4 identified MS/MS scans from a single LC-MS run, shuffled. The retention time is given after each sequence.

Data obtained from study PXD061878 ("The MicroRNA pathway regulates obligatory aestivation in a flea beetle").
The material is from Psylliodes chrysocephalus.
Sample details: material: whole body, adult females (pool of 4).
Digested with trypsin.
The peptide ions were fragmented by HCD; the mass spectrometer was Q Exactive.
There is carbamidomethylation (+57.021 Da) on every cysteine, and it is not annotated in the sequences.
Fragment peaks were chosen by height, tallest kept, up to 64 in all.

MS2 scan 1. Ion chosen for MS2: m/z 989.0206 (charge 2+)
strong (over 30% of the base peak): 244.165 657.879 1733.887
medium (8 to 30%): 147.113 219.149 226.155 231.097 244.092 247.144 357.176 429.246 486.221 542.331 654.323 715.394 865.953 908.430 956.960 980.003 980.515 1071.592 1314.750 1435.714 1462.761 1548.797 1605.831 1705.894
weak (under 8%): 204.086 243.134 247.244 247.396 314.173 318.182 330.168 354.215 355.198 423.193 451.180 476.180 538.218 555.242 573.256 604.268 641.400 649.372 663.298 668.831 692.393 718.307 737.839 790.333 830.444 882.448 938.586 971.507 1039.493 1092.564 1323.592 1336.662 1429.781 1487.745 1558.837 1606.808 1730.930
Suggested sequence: FVATEN(+0.98)GYRPTVVIGQPK [99%]
Explained peaks: 147.113 (y1) | 244.165 (y2) | 429.246 (y4) | 542.331 (y5) | 641.400 (y6) | 1314.750 (y12) | 657.879 (y12^2) | 1429.781 (y13) | 715.394 (y13^2) | 1558.837 (y14) | 830.444 (y15^2) | 1730.930 (y16) | 865.953 (y16^2) | 247.144 (b2) | 318.182 (b3) | 663.298 (b6) | 1039.493 (b9) | 1336.662 (b12) | 668.831 (b12^2) | 1435.714 (b13) | 1548.797 (b14) | 1605.831 (b15) | 1733.887 (b16) | 226.155 (y2-H2O) | 354.215 (y3-H2O) | 355.198 (y3-NH3) | 649.372 (y12-NH3^2) | 219.149 (a2) | 1705.894 (a16) | 980.515 (prec-NH3^2) | 231.097 (TE internal)
RT (min): 39.3

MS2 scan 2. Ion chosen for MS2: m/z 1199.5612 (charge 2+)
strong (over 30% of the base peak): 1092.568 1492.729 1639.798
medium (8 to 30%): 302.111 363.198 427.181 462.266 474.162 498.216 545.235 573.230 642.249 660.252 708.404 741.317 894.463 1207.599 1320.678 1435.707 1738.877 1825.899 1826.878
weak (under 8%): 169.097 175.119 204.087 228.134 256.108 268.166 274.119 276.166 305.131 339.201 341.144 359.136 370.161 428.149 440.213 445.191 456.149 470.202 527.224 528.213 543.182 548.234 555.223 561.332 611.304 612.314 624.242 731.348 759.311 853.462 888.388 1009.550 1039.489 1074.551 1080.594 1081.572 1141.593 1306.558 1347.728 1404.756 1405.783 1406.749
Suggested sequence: N(+0.98)WGDVSVFGDLDPTGEFVVSTR [99%]
Explained peaks: 175.119 (y1) | 276.166 (y2) | 363.198 (y3) | 462.266 (y4) | 561.332 (y5) | 708.404 (y6) | 894.463 (y8) | 1092.568 (y10) | 1207.599 (y11) | 1320.678 (y12) | 1435.707 (y13) | 1492.729 (y14) | 1639.798 (y15) | 1738.877 (y16) | 1825.899 (y17) | 302.111 (b2) | 359.136 (b3) | 474.162 (b4) | 573.230 (b5) | 1306.558 (b12) | 1074.551 (y10-H2O) | 456.149 (b4-H2O) | 555.223 (b5-H2O) | 642.249 (b6-H2O) | 741.317 (b7-H2O) | 888.388 (b8-H2O) | 274.119 (a2) | 545.235 (a5)
RT (min): 92.7

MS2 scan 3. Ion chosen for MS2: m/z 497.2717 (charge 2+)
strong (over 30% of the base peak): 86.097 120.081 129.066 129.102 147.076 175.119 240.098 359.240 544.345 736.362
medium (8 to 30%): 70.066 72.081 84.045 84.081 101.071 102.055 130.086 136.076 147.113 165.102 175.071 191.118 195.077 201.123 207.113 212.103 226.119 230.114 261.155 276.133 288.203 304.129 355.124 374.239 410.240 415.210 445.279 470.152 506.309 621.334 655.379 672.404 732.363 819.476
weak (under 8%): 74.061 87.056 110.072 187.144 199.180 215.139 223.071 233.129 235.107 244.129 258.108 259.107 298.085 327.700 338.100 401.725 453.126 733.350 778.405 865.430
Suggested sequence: SSFQVALNK [99%]
Explained peaks: 147.113 (y1) | 261.155 (y2) | 374.239 (y3) | 445.279 (y4) | 544.345 (y5) | 672.404 (y6) | 819.476 (y7) | 410.240 (y7^2) | 175.071 (b2) | 129.102 (y1-H2O) | 130.086 (y1-NH3) | 244.129 (y2-NH3) | 655.379 (y6-NH3) | 401.725 (y7-NH3^2) | 304.129 (b3-H2O) | 147.076 (a2) | 72.081 (imm V) | 84.045 (imm Q-NH3) | 84.081 (imm K-NH3) | 86.097 (imm L/I) | 87.056 (imm N) | 101.071 (imm Q) | 120.081 (imm F)
RT (min): 26.7

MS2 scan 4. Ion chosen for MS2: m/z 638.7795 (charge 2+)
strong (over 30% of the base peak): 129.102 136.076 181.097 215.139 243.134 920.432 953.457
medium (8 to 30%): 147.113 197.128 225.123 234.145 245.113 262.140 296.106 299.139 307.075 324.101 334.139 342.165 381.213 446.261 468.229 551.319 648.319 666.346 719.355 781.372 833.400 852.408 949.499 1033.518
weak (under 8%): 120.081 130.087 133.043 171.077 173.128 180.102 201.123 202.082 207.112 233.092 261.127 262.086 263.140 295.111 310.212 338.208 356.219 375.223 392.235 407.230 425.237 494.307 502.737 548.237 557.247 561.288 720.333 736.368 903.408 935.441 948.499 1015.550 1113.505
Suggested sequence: YCTADN(+0.98)GIFSK [99%]
Explained peaks: 147.113 (y1) | 234.145 (y2) | 381.213 (y3) | 551.319 (y5) | 666.346 (y6) | 781.372 (y7) | 852.408 (y8) | 953.457 (y9) | 557.247 (y10^2) | 324.101 (b2) | 129.102 (y1-H2O) | 130.087 (y1-NH3) | 935.441 (y9-H2O) | 468.229 (y9-H2O^2) | 548.237 (y10-H2O^2) | 296.106 (a2) | 120.081 (imm F) | 133.043 (imm C(cam)) | 136.076 (imm Y)
RT (min): 30.0